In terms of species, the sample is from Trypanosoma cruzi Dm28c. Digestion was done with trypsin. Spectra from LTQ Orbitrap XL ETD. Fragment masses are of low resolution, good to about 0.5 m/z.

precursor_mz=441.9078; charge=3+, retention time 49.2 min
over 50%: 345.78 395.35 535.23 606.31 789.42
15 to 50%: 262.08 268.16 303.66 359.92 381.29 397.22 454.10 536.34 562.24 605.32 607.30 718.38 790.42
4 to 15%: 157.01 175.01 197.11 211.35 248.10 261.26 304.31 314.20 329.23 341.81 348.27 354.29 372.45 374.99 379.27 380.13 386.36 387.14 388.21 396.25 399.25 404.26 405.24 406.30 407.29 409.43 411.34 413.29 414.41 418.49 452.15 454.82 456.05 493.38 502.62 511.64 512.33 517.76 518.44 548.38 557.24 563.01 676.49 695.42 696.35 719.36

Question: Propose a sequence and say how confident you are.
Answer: {"SLKEFLAIC(cam)SR": 0.99}

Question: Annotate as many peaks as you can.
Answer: {"175.01": "y1", "262.08": "y2", "268.16": "y4^2+", "303.66": "y5^2+ or b5^2+", "329.23": "b3", "359.92": "b6^2+", "386.36": "b7-H2O^2+", "395.35": "b7^2+", "535.23": "y4", "536.34": "y4 M+1", "562.24": "y9^2+", "605.32": "b5", "606.31": "y5", "607.30": "y5 M+1", "718.38": "b6", "789.42": "b7", "790.42": "b7 M+1"}

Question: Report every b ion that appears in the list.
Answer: b3, b5, b6 and b7.